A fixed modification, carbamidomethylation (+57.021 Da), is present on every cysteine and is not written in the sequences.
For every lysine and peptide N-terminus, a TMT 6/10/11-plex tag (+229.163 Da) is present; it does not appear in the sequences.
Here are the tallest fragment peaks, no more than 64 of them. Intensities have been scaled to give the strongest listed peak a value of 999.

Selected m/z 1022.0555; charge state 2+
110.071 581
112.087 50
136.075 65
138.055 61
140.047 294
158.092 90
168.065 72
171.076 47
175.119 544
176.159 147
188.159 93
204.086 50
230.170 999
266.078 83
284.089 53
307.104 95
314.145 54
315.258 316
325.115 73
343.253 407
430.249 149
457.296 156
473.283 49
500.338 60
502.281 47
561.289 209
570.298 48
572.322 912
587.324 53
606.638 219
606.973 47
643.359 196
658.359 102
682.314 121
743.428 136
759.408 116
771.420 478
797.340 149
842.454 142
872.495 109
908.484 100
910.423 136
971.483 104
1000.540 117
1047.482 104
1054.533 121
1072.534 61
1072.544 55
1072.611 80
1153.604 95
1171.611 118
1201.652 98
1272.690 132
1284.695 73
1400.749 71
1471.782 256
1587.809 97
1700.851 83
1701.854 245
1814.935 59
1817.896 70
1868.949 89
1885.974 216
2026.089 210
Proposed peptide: INDAQAETVITANQAVR
Probability: 99%
Share of listed intensity explained: 59%
Cleavages seen: 14 of 16
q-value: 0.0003
Protein match: Acetyl-coenzyme A synthetase (NEMVEDRAFT_v1g187737, A7SAZ3)
Residues: 118-134
Organism: Nematostella vectensis
Neutral mass: 2042.096 Da
Order taken from the database: Q14-V16
Labelled peaks: 230.170 = intact tag | 572.322 = b3+ | 175.119 = y1+ | 771.420 = b5+ | 343.253 = b1+ | 315.258 = a1+ | 1471.782 = y14+ | 643.359 = b4+ | 457.296 = b2+ | 842.454 = b6+ | 743.428 = a5+ | 1272.690 = y12+ | 1054.533 = b8-H2O+ | 1171.611 = b9+ | 759.408 = y7+ | 872.495 = y8+ | 658.359 = y6+ | 1201.652 = y11+ | 1153.604 = b9-H2O+ | 158.092 = y1-NH3+ | 1700.851 = y16+ | 1072.611 = y10+ | 1284.695 = b10+ | 1400.749 = y13+ | 1072.544 = b8+ | 314.145 = int. ANQ | 587.324 = y5+ | 112.087 = immonium R-NH3 | 473.283 = y4+ | 570.298 = y5-NH3+

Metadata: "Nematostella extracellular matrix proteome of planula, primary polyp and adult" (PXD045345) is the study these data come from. Organism: Nematostella vectensis. Sample conditions: material: decellularized mesoglea (extracellular matrix). The peptides come from proteins digested with trypsin. Which instrument? Q Exactive.